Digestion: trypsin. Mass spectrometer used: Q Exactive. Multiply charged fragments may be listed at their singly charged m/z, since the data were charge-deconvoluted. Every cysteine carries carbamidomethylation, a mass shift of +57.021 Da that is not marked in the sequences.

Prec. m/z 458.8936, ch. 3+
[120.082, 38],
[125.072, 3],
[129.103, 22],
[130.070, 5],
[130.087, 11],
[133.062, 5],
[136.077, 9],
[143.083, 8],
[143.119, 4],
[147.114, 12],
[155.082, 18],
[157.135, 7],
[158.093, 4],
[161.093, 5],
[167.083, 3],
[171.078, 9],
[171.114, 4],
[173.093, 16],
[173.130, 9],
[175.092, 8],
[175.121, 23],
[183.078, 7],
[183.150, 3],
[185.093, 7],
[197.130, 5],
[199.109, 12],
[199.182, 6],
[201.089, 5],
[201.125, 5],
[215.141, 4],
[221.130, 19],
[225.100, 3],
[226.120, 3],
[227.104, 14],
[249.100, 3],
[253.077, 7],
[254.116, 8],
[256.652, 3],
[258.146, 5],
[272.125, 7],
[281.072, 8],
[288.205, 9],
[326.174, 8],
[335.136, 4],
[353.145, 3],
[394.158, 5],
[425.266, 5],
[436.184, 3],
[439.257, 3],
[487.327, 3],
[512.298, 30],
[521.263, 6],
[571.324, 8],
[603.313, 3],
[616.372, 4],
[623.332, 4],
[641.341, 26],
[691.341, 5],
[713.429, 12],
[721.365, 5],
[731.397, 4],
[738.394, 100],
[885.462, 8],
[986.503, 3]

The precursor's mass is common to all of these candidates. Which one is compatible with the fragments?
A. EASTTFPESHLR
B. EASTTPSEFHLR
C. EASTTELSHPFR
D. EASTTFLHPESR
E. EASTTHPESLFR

A, i.e. EASTTFPESHLR. A count of matched b and y ions gives 10 for A, 6 for B, 4 for C, 5 for D and 5 for E.

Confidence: near certain
Peak annotations:
immonium F	120.082
y1-NH3	158.093
a2	173.093
y1	175.121
b2-H2O	183.078
int PE-CO	199.109
b2	201.089
int SH	225.100
int PE	227.104
y4(2+)	256.652
y2	288.205
y3	425.266
y4	512.298
y5-H2O	623.332
y5	641.341
y6-NH3	721.365
y6	738.394
y7	885.462
y8	986.503